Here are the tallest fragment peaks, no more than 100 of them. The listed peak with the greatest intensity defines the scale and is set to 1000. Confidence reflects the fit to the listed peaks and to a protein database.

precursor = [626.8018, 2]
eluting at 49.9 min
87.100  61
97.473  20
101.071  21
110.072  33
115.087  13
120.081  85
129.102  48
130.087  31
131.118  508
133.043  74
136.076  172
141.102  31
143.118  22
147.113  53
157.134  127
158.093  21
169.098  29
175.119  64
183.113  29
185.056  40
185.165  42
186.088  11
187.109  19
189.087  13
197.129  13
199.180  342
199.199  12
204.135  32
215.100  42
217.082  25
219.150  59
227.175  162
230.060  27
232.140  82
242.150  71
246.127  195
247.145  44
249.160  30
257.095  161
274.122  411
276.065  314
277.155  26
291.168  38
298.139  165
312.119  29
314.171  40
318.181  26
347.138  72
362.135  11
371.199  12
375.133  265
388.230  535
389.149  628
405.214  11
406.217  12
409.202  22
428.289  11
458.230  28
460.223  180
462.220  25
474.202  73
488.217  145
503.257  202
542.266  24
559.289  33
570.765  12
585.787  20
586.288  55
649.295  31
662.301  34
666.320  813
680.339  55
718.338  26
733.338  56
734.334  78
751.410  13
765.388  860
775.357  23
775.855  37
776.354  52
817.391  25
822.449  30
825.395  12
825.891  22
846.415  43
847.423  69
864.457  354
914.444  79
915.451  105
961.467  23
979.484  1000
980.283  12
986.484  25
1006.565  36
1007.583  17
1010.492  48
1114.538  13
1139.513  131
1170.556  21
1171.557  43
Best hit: LC(cam)DVVYDGVGR
How sure: 0.99
Elemental formula: C53H85N15O18S | Calculated mass: 1251.5918 Da | Mass error: -2.2 ppm | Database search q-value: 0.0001 | Measured neutral mass: 1251.589 Da
Fragment assignments: y9 = 979.48; y7 = 765.39; y6 = 666.32; b3 = 389.15; y4 = 388.23; b2 = 274.12; y8 = 864.46; internal-C(cam)D = 276.07; internal-C(cam)DV = 375.13; y5 = 503.26; a2 = 246.13; a4 = 460.22; Imm-Y = 136.08; b4 = 488.22; y10 = 1139.51; y2 = 232.14; Imm-C(cam) = 133.04; internal-C(cam)DVV = 474.20; y8-NH3 = 847.42; y1 = 175.12; internal-DVV = 314.17; y6-NH3 = 649.30; y9-H2O = 961.47; y1-NH3 = 158.09; y4-NH3 = 371.20

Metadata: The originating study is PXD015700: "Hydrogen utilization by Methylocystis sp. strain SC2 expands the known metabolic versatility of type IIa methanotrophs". Organism of origin: Methylocystis hydrogenophila. Recorded for this sample: strain: SC2; material: cells. The digest was prepared with trypsin. Mass spectrometer used: Q Exactive.